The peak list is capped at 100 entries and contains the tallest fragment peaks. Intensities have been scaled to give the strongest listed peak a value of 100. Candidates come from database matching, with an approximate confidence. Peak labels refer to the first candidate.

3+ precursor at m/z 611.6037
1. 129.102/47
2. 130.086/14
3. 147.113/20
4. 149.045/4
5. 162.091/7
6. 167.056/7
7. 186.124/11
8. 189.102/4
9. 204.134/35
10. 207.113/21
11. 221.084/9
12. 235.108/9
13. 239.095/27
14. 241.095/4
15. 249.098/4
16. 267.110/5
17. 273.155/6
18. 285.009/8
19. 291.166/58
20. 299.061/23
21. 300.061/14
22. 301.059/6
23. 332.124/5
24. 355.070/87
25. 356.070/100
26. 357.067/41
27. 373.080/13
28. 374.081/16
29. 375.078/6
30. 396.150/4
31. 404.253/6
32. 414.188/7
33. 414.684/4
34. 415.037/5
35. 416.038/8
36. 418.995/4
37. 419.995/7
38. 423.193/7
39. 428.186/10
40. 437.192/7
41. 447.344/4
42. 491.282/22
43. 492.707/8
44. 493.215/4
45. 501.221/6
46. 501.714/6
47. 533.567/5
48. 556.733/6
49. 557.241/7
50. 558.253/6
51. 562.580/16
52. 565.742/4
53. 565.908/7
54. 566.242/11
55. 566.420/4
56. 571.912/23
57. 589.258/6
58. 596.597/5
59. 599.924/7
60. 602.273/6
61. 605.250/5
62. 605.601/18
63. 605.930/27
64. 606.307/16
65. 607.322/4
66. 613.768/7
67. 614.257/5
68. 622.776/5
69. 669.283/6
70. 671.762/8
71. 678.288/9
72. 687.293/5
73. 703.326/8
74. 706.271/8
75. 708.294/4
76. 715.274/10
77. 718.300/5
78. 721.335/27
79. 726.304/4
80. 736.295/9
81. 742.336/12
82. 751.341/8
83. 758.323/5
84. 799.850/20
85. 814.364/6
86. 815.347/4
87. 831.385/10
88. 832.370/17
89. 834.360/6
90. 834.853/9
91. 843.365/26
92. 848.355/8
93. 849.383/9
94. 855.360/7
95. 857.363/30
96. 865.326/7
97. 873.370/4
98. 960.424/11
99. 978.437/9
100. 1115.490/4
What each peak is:
- 129.10: y1-H2O
- 130.09: y1-NH3
- 147.11: y1
- 186.12: y2-H2O
- 204.13: y2
- 207.11: a2
- 235.11: b2
- 273.16: y3-H2O
- 291.17: y3
- 332.12: b3-H2O
- 396.15: EEH internal
- 404.25: y4
- 428.19: b7-H2O 2+
- 437.19: b7 2+
- 491.28: y5
- 492.71: b8-H2O 2+
- 501.71: b8 2+
- 533.57: y14 3+
- 556.73: b9-H2O 2+
- 562.58: y15 3+
- 565.74: b9 2+
- 589.26: b5-H2O
- 605.25: b10-H2O 2+
- 605.60: prec-H2O 3+
- 605.93: prec-NH3 3+
- 606.31: y6
- 613.77: y11 2+
- 669.28: y12-H2O 2+
- 671.76: b11 2+
- 678.29: y12 2+
- 703.33: y7
- 706.27: b12-H2O 2+
- 715.27: b12 2+
- 718.30: b6-H2O
- 742.34: y13 2+
- 799.85: y14 2+
- 814.36: y8-NH3
- 831.39: y8
- 834.36: y15-H2O 2+
- 843.37: y15 2+
- 855.36: b7-H2O
- 873.37: b7
- 960.42: y9
Proposed sequence: FSDKEEHEQN(-nh3)DSISGK
Estimated confidence: fairly confident
Modifications: ammonia loss on N10; Mass error: +1.8 ppm; Cleavages seen: 14 of 15; Taxon: Homo sapiens; Order not fixed by the main ion series: E6-H7

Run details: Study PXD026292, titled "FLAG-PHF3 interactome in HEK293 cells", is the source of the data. The biological source of the sample is Homo sapiens. Experimental condition: strain: HEK293T; material: cells (anti-FLAG immunoprecipitate); time: 48 h after transfection. Cleaved with trypsin. Spectra were acquired by HCD fragmentation; the instrument was Q Exactive.